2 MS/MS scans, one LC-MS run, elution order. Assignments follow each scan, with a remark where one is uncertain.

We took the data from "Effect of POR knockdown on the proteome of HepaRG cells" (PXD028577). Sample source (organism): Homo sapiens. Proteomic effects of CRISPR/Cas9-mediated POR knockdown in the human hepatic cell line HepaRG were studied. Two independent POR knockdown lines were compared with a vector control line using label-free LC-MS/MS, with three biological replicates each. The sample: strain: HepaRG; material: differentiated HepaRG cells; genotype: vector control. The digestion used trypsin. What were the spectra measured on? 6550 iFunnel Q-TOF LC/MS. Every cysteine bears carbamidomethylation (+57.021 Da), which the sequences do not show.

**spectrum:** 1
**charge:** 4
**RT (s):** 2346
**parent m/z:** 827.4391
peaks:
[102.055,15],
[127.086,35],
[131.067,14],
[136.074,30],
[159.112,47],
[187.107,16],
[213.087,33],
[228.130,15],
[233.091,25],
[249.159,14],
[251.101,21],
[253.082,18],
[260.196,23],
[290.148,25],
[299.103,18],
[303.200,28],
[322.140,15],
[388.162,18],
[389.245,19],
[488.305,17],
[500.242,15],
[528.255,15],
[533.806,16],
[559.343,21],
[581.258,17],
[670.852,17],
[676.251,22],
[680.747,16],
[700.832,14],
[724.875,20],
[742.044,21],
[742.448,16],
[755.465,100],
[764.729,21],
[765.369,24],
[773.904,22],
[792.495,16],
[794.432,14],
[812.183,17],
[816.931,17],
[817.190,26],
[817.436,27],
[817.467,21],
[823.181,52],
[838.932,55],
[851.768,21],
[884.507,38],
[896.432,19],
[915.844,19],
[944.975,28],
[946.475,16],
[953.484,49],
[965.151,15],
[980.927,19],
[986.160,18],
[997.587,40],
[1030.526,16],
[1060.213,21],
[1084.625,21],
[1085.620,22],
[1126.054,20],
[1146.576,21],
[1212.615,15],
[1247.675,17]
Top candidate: SVVLMSHLGRPDGVPMPDK[+43.0058]YSLEPVAVELK
Probability correct: 40%
What each peak is:
y2 260.20
y3 389.25
y4 488.31
y5 559.34
y7 755.47
y8 884.51
y9 997.59
y10 1084.63
y11 1247.68
y23^3 851.77
b2 187.11
b14^2 724.88
b16^2 838.93
b18^2 944.98
b19^2 1030.53
y10-H2O^2 533.81
b21-H2O^2 1146.58
a2 159.11
prec-NH3^4 823.18
internal PD 213.09
internal YS-H2O 233.09
internal YS 251.10
imm. E 102.06
imm. Y 136.07
y10 iso1 1085.62

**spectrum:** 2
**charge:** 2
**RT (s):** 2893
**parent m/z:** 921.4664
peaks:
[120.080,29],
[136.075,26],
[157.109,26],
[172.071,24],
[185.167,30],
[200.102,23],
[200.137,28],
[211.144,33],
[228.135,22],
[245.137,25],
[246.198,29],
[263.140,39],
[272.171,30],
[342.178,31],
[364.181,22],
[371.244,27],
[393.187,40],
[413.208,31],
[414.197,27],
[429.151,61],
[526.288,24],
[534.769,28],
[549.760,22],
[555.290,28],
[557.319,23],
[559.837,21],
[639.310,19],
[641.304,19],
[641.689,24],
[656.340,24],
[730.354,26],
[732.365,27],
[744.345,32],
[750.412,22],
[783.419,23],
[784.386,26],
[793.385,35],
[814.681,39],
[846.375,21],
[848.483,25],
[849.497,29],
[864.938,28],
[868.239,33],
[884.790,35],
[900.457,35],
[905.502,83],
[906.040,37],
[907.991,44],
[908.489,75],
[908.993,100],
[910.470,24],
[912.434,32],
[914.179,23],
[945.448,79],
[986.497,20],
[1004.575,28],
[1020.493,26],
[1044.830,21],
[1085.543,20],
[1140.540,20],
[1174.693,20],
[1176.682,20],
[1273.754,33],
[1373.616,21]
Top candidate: [+43.0058]-AVQALCAVYEHWVPR
Probability correct: 25%
What each peak is:
y2 272.17
y3 371.24
y4 557.32
y7 986.50
y8 1085.54
b3 342.18
b4 413.21
b5 526.29
y1-H2O 157.11
y8-NH3^2 534.77
imm. Y 136.08